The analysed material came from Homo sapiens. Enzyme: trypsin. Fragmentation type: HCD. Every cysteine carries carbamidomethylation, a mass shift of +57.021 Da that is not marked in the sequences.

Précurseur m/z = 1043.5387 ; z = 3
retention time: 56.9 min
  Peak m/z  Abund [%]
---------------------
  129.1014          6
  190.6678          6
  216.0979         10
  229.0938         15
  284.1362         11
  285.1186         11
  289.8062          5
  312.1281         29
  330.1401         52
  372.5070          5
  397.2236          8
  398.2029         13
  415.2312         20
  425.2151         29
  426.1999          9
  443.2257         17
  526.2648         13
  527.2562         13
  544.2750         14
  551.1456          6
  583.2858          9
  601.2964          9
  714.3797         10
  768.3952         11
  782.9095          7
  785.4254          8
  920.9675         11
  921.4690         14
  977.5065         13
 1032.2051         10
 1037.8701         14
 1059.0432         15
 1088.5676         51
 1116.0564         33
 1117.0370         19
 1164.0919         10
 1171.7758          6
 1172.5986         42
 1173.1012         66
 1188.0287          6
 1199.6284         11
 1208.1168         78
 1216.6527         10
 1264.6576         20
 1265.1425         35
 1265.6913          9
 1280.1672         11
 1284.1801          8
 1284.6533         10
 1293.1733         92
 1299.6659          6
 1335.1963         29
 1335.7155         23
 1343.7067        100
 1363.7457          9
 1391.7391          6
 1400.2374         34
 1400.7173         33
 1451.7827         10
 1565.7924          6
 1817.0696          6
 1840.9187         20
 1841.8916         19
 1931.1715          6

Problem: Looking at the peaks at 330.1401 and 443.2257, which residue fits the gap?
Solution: The residue matching the gap of 113.0856 is leucine or isoleucine (L/I), residue mass 113.0841.

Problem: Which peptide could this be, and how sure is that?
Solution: GGNTLTGLALNYIFENSFKPEAGSRTGVSK
Conf.: 99%

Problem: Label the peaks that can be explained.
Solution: y25(2+) = 1343.7067, y24(2+) = 1293.1733, y22(2+) = 1208.1168, y21(2+) 13C = 1173.1012, b4 = 330.1401, y11 = 1088.5676, y21(2+) = 1172.5986, y26(2+) = 1400.2374, y20(2+) = 1116.0564, y25-NH3(2+) = 1335.1963, b4-H2O = 312.1281, b5-H2O = 425.2151, a5 = 415.2312, y23(2+) = 1264.6576, y17 = 1840.9187, b5 = 443.2257, y19(2+) = 1059.0432, b3 = 229.0938, y17(2+) 13C = 921.4690, precursor-NH3(3+) = 1037.8701, b6 = 544.2750, b6-NH3 = 527.2562, y18(2+) = 977.5065, b6-H2O = 526.2648, y12-NH3 = 1199.6284, y17(2+) = 920.9675, b9-NH3 = 768.3952, b8 = 714.3797, y21-NH3(2+) = 1164.0919, y12 = 1216.6527, y24-NH3(2+) = 1284.6533, NT internal = 216.0979, b5-NH3 = 426.1999, b7 = 601.2964, y13 = 1363.7457, b7-H2O = 583.2858, y24-H2O(2+) = 1284.1801, b9 = 785.4254, y15(2+) = 782.9095, y26-NH3(2+) = 1391.7391, y1-H2O = 129.1014

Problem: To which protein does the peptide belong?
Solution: Collagen alpha-1(XIV) chain (COL14A1, Q05707), residues 232 to 261.

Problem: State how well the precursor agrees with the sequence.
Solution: The expected m/z is 1043.5386, making the error +0.1 ppm.

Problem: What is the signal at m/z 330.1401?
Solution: The m/z 330.1401 peak is b4, meaning the first 4 residues (GGNT), charge 1+.

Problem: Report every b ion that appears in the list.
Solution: b3, b4, b5, b6, b7, b8 and b9.